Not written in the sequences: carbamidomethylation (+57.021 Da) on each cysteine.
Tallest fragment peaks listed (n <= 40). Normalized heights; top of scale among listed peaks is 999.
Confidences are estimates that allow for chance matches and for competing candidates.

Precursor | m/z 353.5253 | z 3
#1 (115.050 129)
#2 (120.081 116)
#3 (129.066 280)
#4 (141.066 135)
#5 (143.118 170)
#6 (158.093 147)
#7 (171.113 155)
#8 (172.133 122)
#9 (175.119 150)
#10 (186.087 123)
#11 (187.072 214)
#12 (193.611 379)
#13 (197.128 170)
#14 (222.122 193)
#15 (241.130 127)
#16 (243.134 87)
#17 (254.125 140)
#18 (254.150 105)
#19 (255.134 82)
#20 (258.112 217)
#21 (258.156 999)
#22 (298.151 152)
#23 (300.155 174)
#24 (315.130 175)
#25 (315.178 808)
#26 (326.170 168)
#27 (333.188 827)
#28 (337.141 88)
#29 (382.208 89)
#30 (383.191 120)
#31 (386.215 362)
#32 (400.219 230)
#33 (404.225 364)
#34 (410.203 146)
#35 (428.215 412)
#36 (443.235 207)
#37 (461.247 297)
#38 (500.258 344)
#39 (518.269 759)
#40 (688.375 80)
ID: AGELGLGGAGTR, firm
Theoretical neutral mass: 1057.5516 Da; Explained intensity: 82%; Observed mass: 1057.554 Da; Stretches of unproven order: A1-G2, G10-T11
Identified fragments: 115.050 (GG internal) | 129.066 (b2) | 143.118 (LG-CO internal) | 158.093 (y1-NH3) | 171.113 (LG internal) | 175.119 (y1) | 186.087 (GGA internal) | 187.072 (GE internal) | 193.611 (y4-H2O^2+) | 222.122 (y5-H2O^2+) | 243.134 (EL internal) | 258.112 (b3) | 258.156 (y2-H2O) | 300.155 (GEL internal) | 315.178 (y3-H2O) | 333.188 (y3) | 386.215 (y4-H2O) | 400.219 (a5) | 404.225 (y4) | 410.203 (b5-H2O) | 428.215 (b5) | 443.235 (y5-H2O) | 461.247 (y5) | 500.258 (y6-H2O) | 518.269 (y6) | 688.375 (y8)

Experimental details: Species of origin: Homo sapiens. The protease here was trypsin. The experiment used HCD for fragmentation.